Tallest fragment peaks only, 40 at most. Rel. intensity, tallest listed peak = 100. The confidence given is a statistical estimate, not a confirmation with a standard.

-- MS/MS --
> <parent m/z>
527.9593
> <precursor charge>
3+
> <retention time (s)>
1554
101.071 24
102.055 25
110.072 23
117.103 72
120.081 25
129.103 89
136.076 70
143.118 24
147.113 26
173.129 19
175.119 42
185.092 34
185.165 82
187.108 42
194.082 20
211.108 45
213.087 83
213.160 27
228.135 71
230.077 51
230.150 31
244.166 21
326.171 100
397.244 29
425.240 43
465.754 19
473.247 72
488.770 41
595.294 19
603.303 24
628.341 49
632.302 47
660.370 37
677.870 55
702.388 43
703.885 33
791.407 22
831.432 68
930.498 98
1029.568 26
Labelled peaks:
mz,ion
101.071,imm Q
102.055,imm E
175.119,y1
211.108,b2-17
228.135,b2
326.171,internal PDL
425.240,internal PDLV
465.754,y8^2+
473.247,y4
677.870,y12^2+
702.388,y6
831.432,y7
930.498,y8
1029.568,y9
Leading candidate: VQPDLVVETKPSNR
Certainty: confident
Elemental formula: C68H116N20O23 | Matched intensity: 41% | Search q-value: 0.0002 | Stretches of unproven order: V1-Q2, P3-L5, T9-K10, P11-N13

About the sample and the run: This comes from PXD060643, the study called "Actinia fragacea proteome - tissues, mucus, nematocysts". This one is from Actinia fragacea. Conditions of this sample: extract: SDT buffer protein extract, trypsin digest. Protease used: trypsin. Data were collected with HCD fragmentation on Q Exactive HF.